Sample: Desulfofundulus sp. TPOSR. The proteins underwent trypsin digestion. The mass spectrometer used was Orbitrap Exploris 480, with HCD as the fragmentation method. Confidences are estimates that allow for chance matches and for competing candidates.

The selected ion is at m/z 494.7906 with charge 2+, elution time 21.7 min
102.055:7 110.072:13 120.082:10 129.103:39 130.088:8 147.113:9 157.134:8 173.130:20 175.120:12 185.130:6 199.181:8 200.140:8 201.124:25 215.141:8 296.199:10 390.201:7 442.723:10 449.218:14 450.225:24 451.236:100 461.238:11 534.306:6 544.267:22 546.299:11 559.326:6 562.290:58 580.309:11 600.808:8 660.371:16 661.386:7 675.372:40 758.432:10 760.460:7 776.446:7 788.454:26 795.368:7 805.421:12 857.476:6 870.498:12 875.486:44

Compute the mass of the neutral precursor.
987.567 Da, obtained as 2 × (m/z − 1.00728).

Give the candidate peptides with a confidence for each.
ISILTANEK
Estimated confidence: secure, 99%

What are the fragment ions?
imm E 102.055, y1-H2O+ 129.103, y1-NH3+ 130.088, y1+ 147.113, a2+ 173.130, b2+ 201.124, internal-LT 215.141, b3-H2O+ 296.199, y3+ 390.201, y4+ 461.238, y5+ 562.290, y6+ 675.372, y7+ 788.454, y8-H2O+ 857.476, y8+ 875.486

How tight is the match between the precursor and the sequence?
The m/z should be 494.7873 in theory, so the error is +6.7 ppm.

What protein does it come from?
Exodeoxyribonuclease 7 small subunit (xseB, A0A1M6I5Y5, Desulfofundulus thermosubterraneus), residues 55 to 63.

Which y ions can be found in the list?
y1, y3, y4, y5, y6, y7 and y8.

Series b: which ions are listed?
b2.